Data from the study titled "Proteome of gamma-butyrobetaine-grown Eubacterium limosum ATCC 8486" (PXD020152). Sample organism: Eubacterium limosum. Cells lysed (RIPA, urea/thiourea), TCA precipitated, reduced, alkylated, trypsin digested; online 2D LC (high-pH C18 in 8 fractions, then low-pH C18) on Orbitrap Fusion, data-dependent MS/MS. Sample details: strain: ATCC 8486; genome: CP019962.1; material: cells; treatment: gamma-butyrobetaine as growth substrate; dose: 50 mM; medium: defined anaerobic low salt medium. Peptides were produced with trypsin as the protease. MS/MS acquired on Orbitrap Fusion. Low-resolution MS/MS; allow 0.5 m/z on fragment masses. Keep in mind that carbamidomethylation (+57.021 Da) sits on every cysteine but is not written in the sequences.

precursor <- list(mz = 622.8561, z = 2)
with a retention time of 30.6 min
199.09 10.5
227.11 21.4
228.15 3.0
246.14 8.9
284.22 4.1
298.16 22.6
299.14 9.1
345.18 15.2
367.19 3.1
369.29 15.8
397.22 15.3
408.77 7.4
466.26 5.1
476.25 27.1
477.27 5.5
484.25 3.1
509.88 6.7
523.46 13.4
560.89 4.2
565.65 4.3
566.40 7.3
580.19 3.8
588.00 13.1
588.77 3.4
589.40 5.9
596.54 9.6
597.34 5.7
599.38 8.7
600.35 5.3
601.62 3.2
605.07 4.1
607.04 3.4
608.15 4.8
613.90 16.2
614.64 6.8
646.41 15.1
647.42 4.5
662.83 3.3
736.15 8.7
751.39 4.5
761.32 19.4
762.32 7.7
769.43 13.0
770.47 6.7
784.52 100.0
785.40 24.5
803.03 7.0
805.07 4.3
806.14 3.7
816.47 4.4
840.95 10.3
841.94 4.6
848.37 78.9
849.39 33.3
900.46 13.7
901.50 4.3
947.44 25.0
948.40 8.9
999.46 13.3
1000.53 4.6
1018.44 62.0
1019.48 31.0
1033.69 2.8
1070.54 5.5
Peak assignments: y2 at 246.14, y3 at 345.18, y4 at 476.25, y5 at 589.40, y6 at 646.41, y7 at 761.32, y8 at 848.37, y9 at 947.44, y10 at 1018.44, y10++ at 509.88, y11++ at 566.40, b2 at 227.11, b3 at 298.16, b4 at 397.22, b5 at 484.25, b6 at 599.38, b8 at 769.43, b9 at 900.46, b10 at 999.46, b11 at 1070.54, b5-H2O at 466.26, b8-H2O at 751.39, a2 at 199.09, a4 at 369.29, parent-H2O++ at 613.90, y4 isotope at 477.27, y6 isotope at 647.42, y7 isotope at 762.32, b8 isotope at 770.47, y8 isotope at 849.39, b9 isotope at 901.50, y9 isotope at 948.40, y10 isotope at 1019.48
Best hit: ILAVSDGIMVAR
Match confidence: 0.99
Modifications: none
Elemental formula: C54H97N15O16S
Share of listed intensity explained: 65%
Bonds covered: 11 of 11
Residues the ladder does not order: none